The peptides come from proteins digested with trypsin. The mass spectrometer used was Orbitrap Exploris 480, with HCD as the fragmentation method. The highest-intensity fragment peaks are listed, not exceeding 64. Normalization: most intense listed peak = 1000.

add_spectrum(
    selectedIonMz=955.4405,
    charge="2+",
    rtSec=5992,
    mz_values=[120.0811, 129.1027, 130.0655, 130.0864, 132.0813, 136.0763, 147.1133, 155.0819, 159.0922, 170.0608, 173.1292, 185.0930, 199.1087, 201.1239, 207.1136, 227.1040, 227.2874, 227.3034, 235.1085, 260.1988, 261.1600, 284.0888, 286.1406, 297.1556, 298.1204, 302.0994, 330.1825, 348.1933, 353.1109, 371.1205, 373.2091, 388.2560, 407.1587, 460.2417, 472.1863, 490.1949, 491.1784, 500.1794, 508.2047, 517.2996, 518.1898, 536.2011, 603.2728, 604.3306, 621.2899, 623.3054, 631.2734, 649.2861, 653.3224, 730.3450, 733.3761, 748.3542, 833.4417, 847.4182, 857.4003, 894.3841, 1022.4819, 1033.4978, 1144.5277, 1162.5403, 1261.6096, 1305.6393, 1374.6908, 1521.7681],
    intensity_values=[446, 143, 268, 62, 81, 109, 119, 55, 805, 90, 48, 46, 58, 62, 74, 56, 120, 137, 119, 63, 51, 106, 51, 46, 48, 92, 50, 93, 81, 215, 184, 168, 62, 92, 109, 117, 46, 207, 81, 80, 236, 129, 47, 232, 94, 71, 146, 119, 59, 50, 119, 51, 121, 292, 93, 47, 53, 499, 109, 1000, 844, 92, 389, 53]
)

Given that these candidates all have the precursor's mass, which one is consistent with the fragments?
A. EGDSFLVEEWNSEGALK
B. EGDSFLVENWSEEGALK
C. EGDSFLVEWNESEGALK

Which one? C, EGDSFLVEWNESEGALK.

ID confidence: 99%
Matched peaks: imm(F) (120.0811), y1-H2O (129.1027), y1-NH3 (130.0864), y1 (147.1133), imm(W) (159.0922), internal SF-CO (207.1136), internal SF (235.1085), y2 (260.1988), internal FL (261.1600), b3-H2O (284.0888), b3 (302.0994), internal SFL-H2O (330.1825), internal SFL (348.1933), b4-H2O (371.1205), y4 (388.2560), internal GDSF (407.1587), a5 (508.2047), y5 (517.2996), b5-H2O (518.1898), b5 (536.2011), y6 (604.3306), a6 (621.2899), b6-H2O (631.2734), b6 (649.2861), b7-H2O (730.3450), y7 (733.3761), b7 (748.3542), y8 (847.4182), y9 (1033.4978), y10-H2O (1144.5277), y10 (1162.5403), y11 (1261.6096), y12 (1374.6908), y13 (1521.7681)